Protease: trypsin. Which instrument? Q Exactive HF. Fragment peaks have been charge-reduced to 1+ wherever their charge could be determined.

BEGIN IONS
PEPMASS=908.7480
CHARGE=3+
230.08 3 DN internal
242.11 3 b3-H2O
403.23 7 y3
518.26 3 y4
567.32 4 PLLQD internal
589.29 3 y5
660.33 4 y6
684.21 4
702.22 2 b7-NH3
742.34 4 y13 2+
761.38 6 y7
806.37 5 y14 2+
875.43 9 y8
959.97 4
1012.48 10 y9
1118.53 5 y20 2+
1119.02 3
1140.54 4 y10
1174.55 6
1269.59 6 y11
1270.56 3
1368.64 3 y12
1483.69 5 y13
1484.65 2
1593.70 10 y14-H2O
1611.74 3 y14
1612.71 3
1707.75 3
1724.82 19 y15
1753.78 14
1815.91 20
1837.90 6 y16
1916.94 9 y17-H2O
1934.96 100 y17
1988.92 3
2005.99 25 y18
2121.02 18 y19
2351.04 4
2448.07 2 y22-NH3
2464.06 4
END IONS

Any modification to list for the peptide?
No, none.

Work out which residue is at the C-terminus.
R, that is, arginine.

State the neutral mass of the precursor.
Applying (m/z − 1.00728) × 3 yields 2723.222 Da.

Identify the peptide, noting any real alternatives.
* ASTDNDDAPLLQDVEQHNTAADVER (0.99)

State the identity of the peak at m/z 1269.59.
m/z 1269.59 represents y11, namely the last 11 residues (EQHNTAADVER), charge 1+.

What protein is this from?
V-type proton ATPase subunit a (SMACR_08441, A0A8S8ZFZ8), residues 83 to 107.

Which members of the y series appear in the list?
y3, y4, y5, y6, y7, y8, y9, y10, y11, y12, y13, y14, y15, y16, y17, y18, y19 and y20.

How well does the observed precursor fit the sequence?
By calculation the m/z is 908.7496, which means an error of -1.8 ppm.